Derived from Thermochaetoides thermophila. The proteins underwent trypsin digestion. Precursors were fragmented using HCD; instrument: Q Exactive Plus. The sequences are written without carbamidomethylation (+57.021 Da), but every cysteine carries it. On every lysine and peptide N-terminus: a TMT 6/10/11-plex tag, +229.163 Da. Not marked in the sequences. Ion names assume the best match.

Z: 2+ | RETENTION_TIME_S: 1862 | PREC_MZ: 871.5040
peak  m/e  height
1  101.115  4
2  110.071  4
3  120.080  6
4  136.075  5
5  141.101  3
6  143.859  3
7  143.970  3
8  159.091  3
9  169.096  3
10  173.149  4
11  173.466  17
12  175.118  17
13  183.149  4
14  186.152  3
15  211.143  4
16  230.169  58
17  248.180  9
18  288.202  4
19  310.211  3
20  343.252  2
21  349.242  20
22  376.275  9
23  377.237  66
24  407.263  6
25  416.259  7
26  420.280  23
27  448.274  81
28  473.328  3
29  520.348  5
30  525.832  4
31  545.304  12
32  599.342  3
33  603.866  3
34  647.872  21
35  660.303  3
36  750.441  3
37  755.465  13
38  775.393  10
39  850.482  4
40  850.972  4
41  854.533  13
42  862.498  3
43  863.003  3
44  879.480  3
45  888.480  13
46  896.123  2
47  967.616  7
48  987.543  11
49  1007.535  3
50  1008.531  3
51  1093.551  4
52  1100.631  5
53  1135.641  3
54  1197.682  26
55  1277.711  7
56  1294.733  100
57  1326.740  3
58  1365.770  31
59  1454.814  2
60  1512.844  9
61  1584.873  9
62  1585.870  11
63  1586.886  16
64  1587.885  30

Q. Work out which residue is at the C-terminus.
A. R = arginine.

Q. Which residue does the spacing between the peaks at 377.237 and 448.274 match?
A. Observed difference: 71.037. Matching residue: alanine (A). Residue mass: 71.037.

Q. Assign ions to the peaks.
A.
175.118 → y1 +R
288.202 → y2 +L
416.259 → y3 +Q
545.304 → y4 +E
775.393 → y6 +TE
888.480 → y7 +I
987.543 → y8 +V
1100.631 → y9 +L
1197.682 → y10 +P
599.342 → y10^2+
1294.733 → y11 +P
647.872 → y11^2+
1365.770 → y12 +A
377.237 → b1 +F
448.274 → b2 +A
755.465 → b5 +PPL
854.533 → b6 +V
967.616 → b7 +I
1326.740 → b10 +TEE
1454.814 → b11 +Q
1277.711 → y11-NH3
349.242 → a1
420.280 → a2
862.498 → precursor-H2O^2+
141.101 → int(AP-CO)
169.096 → int(AP)
183.149 → int(PL-CO)
211.143 → int(PL)
310.211 → int(PLV)
407.263 → int(PPLV)
520.348 → int(PPLVI)
120.080 → immonium F
230.169 → intact tag
863.003 → precursor-H2O^2+ iso1

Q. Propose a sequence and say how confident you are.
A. FAPPLVITEEQLR
How sure: 99%

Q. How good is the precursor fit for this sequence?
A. The theoretical value, m/z 871.5061, yields a relative error of -2.4 ppm.

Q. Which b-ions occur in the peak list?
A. b1, b2, b5, b6, b7, b10 and b11.

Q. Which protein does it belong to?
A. Ornithine aminotransferase (CTHT_0070940, G0SFI4, Chaetomium thermophilum), residues 413 to 425.

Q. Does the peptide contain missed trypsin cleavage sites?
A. No.